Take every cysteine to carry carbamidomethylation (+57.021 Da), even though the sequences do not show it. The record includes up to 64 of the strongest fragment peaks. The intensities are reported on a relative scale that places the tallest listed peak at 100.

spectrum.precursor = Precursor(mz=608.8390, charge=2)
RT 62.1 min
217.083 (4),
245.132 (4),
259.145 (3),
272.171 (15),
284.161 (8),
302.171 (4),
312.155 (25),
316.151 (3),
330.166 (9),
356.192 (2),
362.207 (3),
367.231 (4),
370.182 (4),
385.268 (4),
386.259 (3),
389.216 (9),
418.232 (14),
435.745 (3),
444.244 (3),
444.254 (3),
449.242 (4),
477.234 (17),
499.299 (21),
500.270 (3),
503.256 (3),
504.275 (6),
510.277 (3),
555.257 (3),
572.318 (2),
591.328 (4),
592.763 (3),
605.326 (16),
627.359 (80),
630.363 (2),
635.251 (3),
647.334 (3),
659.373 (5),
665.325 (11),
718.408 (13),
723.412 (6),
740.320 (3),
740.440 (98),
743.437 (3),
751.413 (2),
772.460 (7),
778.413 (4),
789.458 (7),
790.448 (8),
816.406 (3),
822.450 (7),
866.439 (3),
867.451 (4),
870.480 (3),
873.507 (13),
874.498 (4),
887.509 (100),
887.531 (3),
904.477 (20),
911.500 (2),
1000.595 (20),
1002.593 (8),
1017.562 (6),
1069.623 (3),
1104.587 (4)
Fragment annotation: 272.171 (y2), 499.299 (y4), 627.359 (y5), 740.440 (y6), 887.509 (y7), 444.254 (y7^2+), 1000.595 (y8), 217.083 (b2), 330.166 (b3), 477.234 (b4), 723.412 (y6-NH3), 362.207 (y6-NH3^2+), 870.480 (y7-NH3), 435.745 (y7-NH3^2+), 312.155 (b3-H2O), 302.171 (a3), 449.242 (a4), 356.192 (int IQN), 389.216 (int FIQ)
Candidate: DTIFIQNLPR
Conf.: almost certain, 99%
Modifications: none
Elemental formula: C55H89N15O16
Theoretical neutral mass: 1215.6612 Da
Precursor error: +1.9 ppm
Share of listed intensity explained: 64%
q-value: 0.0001
Order not fixed by the main ion series: D1-T2, N7-L8, P9-R10

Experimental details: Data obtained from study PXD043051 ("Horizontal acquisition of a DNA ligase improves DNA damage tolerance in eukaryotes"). Origin (species): Adineta vaga. Conditions of this sample: material: whole animal soluble protein extract. The enzyme used for digestion was trypsin. Measured on timsTOF Pro.